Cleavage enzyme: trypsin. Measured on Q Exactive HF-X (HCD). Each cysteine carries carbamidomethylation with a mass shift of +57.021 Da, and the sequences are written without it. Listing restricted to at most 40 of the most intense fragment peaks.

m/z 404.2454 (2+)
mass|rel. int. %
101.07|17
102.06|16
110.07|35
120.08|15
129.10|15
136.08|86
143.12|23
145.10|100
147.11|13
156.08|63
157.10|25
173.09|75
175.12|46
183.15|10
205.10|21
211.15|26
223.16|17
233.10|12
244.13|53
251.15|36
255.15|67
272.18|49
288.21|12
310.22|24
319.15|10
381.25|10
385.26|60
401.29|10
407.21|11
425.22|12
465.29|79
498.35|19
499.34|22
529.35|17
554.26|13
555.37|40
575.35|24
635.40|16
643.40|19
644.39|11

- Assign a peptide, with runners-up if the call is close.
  {"TAAVPIVH": "confident, 98%"}

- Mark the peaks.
  * 110.07 = immonium H
* 145.10 = a2
* 156.08 = y1
* 173.09 = b2
* 244.13 = b3
* 255.15 = y2
* 310.22 = internal VPI
* 381.25 = internal AVPI
* 465.29 = y4
* 635.40 = y6

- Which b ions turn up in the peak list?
  b2 and b3.

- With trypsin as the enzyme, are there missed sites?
  None were missed.

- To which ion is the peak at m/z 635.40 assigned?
  m/z 635.40 is labelled y6, which refers to the last 6 residues (AVPIVH), charge 1+.